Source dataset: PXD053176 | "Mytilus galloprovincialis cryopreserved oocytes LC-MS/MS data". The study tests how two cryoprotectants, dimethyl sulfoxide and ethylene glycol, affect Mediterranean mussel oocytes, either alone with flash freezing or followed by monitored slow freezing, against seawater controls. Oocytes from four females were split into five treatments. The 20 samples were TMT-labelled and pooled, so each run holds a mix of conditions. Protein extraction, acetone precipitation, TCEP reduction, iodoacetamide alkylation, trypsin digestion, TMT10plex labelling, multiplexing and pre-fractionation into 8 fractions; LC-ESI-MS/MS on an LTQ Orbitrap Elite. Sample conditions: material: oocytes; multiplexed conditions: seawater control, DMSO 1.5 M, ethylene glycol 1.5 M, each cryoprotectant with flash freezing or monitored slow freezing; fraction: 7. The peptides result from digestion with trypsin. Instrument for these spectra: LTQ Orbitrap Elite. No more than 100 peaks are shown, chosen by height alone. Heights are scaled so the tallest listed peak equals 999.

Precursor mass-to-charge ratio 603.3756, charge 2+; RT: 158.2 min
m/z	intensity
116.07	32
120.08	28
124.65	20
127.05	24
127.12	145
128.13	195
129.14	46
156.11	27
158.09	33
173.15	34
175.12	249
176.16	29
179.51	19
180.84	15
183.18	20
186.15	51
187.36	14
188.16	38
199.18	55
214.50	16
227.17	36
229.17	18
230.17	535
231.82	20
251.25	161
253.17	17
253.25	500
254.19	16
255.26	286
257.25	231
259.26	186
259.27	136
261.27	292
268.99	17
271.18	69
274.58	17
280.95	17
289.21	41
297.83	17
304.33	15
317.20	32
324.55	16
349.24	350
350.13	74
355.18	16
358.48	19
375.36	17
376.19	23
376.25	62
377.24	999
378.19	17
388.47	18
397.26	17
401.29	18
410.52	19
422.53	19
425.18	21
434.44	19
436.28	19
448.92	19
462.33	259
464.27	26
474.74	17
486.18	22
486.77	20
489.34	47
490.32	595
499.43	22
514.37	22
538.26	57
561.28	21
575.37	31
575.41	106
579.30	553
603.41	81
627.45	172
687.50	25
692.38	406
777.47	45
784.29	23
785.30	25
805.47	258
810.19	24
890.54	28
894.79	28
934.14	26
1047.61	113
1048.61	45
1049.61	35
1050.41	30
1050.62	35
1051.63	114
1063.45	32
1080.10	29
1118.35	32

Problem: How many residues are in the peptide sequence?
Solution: 8 residues long.

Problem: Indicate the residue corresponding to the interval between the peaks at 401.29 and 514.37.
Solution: That is a gap of 113.08, so it matches leucine or isoleucine (L/I) (residue mass 113.08).

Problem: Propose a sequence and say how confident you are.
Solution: [TMT6plex]-SFDLLILR (0.99)

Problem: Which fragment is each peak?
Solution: y_1+ +R at 175.12, y_3+ +IL at 401.29, y_4+ +L at 514.37, y_5+ +L at 627.45, b_1+ +[TMT6plex]-S at 317.20, b_2+ +F at 464.27, b_3+ +D at 579.30, b_4+ +L at 692.38, b_5+ +L at 805.47, y_1-NH3+ at 158.09, y_2-NH3+ at 271.18, b_3-H2O+ at 561.28, a_1+ at 289.21, a_2+ at 436.28, a_5+ at 777.47, internal FDL at 376.19, imm. F at 120.08, tag ion at 230.17, tag reporter at 127.12, tag reporter at 128.13, tag reporter at 129.14

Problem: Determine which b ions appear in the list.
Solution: b1, b2, b3, b4 and b5.